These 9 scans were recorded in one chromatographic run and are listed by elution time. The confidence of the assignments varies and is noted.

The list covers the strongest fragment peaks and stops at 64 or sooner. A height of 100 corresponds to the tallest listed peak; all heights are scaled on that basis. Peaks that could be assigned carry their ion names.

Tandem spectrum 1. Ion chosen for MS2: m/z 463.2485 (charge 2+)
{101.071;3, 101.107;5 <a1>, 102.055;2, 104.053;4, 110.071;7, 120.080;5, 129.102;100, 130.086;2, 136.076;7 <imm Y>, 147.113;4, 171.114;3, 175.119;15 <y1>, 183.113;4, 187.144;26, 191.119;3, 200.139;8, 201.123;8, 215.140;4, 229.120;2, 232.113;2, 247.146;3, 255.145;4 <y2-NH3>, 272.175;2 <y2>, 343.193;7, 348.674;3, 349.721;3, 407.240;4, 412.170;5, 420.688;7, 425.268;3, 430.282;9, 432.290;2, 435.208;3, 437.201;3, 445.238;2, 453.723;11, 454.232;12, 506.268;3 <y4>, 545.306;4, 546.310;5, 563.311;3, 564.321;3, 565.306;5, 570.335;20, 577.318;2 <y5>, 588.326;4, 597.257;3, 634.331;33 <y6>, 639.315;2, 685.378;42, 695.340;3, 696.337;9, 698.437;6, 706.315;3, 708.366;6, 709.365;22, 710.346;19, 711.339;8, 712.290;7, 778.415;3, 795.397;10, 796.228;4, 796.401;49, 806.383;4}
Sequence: KYGAAYPR
Confidence: highly likely
Cleavages seen: 5 of 7
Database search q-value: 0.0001
Observed mass: 924.482 Da

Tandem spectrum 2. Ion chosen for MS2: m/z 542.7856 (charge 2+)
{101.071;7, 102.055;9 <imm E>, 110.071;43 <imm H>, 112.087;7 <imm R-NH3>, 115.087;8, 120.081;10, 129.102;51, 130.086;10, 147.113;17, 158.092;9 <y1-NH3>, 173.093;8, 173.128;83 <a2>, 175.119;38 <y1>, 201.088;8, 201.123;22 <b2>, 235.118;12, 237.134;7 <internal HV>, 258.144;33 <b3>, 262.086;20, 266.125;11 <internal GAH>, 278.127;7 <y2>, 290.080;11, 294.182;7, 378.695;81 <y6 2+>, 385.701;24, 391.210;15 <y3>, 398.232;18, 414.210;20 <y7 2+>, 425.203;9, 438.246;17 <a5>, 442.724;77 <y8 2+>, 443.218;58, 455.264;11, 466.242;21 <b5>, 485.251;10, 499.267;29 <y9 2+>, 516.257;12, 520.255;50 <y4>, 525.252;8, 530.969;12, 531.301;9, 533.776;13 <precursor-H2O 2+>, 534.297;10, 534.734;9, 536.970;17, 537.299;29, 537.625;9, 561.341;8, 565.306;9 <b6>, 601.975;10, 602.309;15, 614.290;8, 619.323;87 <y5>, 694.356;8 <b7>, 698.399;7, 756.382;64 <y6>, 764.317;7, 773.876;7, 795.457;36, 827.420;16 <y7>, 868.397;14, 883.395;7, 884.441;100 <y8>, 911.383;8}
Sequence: SLGAHVEICR
Confidence: highly likely
Cleavages seen: 9 of 9
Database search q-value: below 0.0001
Observed mass: 1083.557 Da

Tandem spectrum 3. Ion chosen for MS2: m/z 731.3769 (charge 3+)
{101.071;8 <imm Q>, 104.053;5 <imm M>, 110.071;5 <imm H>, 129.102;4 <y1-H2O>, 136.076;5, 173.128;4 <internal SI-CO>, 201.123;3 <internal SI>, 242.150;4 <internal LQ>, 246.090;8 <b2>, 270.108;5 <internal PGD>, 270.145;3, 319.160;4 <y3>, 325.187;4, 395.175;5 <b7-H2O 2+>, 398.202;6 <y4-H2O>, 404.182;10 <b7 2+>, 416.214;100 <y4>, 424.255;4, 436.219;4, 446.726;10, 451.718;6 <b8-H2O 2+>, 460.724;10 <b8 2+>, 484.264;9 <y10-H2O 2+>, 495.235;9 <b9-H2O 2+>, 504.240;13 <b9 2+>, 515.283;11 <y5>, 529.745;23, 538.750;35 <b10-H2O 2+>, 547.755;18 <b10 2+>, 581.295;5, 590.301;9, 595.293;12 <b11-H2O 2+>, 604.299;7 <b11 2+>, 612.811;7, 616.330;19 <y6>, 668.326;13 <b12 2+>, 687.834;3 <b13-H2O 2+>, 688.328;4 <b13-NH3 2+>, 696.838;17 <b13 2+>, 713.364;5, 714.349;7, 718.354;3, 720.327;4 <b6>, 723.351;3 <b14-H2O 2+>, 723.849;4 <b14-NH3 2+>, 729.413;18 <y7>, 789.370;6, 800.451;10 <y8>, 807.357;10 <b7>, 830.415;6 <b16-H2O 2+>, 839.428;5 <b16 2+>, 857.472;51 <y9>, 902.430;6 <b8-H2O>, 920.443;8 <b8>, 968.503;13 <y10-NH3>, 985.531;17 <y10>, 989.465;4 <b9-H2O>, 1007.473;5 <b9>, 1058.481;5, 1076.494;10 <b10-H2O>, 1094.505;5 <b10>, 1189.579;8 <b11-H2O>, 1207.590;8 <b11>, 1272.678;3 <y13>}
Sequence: MNLHSHSISSLQGALTVPGDK
Confidence: almost certain
Cleavages seen: 14 of 20
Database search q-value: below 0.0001
Observed mass: 2191.109 Da

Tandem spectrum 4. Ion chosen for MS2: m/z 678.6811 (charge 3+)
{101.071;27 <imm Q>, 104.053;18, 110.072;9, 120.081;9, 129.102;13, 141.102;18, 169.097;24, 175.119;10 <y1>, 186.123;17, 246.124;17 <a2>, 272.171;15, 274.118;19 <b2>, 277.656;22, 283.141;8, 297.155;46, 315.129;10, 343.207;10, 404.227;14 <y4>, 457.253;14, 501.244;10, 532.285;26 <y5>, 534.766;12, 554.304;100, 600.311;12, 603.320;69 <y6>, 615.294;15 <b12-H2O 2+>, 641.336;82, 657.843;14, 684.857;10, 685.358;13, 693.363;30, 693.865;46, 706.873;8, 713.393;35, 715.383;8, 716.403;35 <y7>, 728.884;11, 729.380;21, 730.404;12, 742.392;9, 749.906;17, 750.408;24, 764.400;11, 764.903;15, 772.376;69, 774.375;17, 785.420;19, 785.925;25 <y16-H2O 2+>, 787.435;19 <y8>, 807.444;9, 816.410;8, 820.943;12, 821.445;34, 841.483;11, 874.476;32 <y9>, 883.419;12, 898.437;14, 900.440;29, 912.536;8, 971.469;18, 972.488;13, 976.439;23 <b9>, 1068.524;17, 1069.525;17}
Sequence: SWATAKSEDLASAIAQSAAR
Confidence: highly likely
Cleavages seen: 9 of 19
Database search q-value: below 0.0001
Observed mass: 2033.021 Da
Likely also present: AGRTDVLKVMNEAIAAPAQMSPNAPR (4+, m/z 677.86): y2 272.171, y3 343.207, y4 457.253, b5 501.244, y5 554.304, b6 600.311, y6 641.336, b7 713.393, y7 772.376, y8 900.440, y9 971.469, y10 1068.524

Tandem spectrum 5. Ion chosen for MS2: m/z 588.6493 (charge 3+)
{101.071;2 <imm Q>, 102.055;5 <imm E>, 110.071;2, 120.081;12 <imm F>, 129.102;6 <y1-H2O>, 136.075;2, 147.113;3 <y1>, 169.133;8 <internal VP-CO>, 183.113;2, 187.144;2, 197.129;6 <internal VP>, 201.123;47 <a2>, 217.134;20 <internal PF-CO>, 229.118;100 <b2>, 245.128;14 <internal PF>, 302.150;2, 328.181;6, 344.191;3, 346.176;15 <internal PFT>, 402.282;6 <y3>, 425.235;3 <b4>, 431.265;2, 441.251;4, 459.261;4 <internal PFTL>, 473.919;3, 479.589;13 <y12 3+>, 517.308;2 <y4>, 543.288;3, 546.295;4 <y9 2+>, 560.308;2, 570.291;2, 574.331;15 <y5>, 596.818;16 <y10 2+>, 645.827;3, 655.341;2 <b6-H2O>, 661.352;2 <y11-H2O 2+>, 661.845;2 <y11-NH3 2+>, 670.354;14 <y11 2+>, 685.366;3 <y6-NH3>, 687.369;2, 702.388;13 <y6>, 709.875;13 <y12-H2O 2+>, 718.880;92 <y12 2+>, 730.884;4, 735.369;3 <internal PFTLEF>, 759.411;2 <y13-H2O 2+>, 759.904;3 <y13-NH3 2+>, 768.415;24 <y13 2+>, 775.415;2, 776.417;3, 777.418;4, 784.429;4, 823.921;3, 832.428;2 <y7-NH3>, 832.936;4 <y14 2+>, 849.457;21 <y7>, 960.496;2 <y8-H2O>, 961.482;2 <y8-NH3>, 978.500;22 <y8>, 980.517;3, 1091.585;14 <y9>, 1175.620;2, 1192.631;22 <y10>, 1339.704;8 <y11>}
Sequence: VEVPFTLEFQGDRVK
Confidence: almost certain
Cleavages seen: 13 of 14
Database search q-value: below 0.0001
Observed mass: 1762.926 Da

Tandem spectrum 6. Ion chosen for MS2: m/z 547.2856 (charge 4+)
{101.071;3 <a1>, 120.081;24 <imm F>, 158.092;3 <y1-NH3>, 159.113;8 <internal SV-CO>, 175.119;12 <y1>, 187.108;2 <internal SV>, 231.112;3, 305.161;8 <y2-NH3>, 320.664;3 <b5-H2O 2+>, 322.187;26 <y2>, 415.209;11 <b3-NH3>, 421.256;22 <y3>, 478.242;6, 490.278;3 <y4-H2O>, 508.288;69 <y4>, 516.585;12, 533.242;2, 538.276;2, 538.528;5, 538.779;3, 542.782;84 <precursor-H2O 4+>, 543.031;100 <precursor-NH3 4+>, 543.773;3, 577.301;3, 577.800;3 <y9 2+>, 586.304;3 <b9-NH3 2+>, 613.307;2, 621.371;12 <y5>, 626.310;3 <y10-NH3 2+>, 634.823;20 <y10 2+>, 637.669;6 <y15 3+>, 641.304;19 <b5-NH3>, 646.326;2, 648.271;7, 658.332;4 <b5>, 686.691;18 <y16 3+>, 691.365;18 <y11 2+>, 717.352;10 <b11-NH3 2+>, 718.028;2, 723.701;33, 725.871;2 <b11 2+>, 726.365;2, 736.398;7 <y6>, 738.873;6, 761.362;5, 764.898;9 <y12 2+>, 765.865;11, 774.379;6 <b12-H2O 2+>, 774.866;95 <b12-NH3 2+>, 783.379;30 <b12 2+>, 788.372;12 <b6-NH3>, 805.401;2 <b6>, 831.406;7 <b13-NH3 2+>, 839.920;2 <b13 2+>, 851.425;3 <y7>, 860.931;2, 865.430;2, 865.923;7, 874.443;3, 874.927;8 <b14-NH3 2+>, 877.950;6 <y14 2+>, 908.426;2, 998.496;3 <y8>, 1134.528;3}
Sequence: QFRPEFLNRFDDISVFR
Confidence: almost certain
Cleavages seen: 15 of 16
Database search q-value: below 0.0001
Observed mass: 2185.113 Da

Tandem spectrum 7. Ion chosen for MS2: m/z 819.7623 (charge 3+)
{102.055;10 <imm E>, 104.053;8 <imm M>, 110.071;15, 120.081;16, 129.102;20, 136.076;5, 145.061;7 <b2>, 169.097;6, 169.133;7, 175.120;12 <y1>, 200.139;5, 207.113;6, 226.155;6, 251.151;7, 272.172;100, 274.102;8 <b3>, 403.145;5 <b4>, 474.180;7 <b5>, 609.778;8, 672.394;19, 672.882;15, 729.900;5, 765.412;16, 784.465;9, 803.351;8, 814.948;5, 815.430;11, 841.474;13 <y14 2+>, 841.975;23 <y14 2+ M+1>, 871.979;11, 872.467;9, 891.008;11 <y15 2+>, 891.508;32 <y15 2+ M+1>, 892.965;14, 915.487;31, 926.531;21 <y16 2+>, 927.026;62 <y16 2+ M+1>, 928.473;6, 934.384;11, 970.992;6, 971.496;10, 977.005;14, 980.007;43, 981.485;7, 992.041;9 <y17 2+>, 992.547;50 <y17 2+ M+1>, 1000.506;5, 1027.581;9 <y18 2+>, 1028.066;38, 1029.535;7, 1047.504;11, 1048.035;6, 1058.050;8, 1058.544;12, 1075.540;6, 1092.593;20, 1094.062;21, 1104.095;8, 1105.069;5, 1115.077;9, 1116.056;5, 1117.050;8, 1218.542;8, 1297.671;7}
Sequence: SGEEAMAVDEALLEWGRKPVLR selected as M+1
Confidence: highly likely
Cleavages seen: 8 of 21
Observed mass: 2456.265 Da (M+1 peak)

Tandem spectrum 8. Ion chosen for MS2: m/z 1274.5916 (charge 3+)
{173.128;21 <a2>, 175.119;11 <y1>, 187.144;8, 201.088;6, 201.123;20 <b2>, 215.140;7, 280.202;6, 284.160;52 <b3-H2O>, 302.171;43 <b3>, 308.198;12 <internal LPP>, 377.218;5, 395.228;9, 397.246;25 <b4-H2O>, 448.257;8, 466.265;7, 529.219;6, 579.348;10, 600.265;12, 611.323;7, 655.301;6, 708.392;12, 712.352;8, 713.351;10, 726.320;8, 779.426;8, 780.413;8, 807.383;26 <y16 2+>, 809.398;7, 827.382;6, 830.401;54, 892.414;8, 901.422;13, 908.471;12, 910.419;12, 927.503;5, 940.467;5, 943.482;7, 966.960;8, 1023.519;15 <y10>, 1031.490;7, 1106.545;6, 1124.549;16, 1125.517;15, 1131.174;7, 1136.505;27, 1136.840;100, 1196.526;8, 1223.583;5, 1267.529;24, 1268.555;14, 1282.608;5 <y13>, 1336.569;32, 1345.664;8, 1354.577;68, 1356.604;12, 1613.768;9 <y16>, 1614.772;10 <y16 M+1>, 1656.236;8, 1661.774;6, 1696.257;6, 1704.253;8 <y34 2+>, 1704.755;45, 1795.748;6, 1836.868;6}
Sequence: SITLPPGFFSGLSEDSGAENSDPFSSGDSGSSGMTLKR
Confidence: about even
Observed mass: 3820.753 Da

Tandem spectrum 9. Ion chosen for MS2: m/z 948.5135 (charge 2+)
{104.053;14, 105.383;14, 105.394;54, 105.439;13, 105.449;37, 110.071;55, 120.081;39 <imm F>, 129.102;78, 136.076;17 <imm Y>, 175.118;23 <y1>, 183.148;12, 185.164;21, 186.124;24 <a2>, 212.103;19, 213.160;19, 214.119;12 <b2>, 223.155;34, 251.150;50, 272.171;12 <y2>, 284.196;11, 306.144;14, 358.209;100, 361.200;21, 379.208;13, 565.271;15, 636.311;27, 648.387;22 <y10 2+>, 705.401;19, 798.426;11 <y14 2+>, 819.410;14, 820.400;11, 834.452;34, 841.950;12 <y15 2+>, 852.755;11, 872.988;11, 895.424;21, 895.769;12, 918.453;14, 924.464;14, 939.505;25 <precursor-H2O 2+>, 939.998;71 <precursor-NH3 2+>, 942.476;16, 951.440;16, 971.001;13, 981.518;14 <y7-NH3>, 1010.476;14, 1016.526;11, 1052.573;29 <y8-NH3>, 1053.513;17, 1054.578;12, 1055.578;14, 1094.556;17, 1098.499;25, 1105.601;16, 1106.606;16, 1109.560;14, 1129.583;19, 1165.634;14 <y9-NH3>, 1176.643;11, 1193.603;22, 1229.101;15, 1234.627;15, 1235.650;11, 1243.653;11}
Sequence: NVSGGGELLAYFFRLPR
Confidence: highly likely
Cleavages seen: 5 of 16
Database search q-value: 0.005
Observed mass: 1895.012 Da

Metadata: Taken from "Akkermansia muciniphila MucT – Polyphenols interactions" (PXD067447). The sample was taken from Akkermansia muciniphila ATCC BAA-835. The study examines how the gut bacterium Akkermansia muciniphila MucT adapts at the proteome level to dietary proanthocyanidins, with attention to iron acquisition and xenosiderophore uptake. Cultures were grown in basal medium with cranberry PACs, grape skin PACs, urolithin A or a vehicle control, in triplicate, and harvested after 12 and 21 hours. The sample: strain: MucT (ATCC BAA-835); material: cells; medium: basal medium; treatment: vehicle control; time: 12 h. The proteins had been digested by trypsin. For these measurements the instrument was Orbitrap Exploris 480 and fragmentation was done by HCD.